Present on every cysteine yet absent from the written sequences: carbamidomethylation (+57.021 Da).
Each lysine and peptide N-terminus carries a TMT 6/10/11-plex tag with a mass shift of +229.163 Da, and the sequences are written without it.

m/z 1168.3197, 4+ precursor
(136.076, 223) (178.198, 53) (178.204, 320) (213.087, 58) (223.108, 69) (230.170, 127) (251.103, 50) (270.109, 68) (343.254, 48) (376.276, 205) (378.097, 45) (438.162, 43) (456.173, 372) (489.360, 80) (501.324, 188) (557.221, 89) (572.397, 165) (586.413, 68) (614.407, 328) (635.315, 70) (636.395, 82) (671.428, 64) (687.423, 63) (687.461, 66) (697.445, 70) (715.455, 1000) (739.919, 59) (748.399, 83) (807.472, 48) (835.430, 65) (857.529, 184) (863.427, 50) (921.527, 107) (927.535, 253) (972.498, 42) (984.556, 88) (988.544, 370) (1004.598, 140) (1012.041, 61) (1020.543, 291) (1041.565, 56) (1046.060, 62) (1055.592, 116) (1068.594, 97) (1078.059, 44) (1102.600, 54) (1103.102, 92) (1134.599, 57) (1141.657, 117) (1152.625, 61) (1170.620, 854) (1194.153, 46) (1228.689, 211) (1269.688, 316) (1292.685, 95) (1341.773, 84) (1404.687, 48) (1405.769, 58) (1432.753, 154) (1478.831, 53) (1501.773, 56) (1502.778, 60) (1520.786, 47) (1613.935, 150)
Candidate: LGTITPDGADVYSYDEDDM(+15.99)VLDPSLAEHLSHFGIDM(+15.99)LK (99%)
Bonds covered: 20 of 37; Source protein: Ubiquitin carboxyl-terminal hydrolase 5 (Usp5, P56399); Location: 248-285; Organism: Mus musculus; Observed mass: 4669.250 Da
What each peak is: Y immonium (136.076); int(PD) (213.087); int(YS-CO) (223.108); whole tag (230.170); int(YS) (251.103); int(PDG) (270.109); b1 (343.254); y1 (376.276); int(DDM(+15.99)) (378.097); int(PDGAD) (456.173); y2 (489.360); b3 (501.324); y3-CH4SO (572.397); a4 (586.413); b4 (614.407); int(PSLAEH) (635.315); y3 (636.395); y4-CH4SO (687.423); a5 (687.461); b5-H2O (697.445); b5 (715.455); y6-CH4SO (857.529); y6 (921.527); b7 (927.535); b8 (984.556); y16-CH4SO(2+) (988.544); y7-CH4SO (1004.598); y16(2+) (1020.543); y17-CH4SO(2+) (1046.060); b9 (1055.592); y7 (1068.594); y17(2+) (1078.059); y18-CH4SO(2+) (1102.600); y18-CH4SO(2+)+i (1103.102); y18(2+) (1134.599); y8-CH4SO (1141.657); b10 (1170.620); y9-CH4SO (1228.689); b11 (1269.688); y9 (1292.685); y10-CH4SO (1341.773); y10 (1405.769); b12 (1432.753); y11-CH4SO (1478.831); b13-H2O (1501.773); b13-H2O+i (1502.778)

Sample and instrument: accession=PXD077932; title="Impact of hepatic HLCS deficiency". The sample was taken from Mus musculus. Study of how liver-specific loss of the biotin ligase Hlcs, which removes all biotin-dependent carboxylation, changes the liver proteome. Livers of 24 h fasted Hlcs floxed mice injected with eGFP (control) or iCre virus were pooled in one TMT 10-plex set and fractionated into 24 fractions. Digested with trypsin. Instrument = Orbitrap Fusion Lumos; fragmentation = HCD.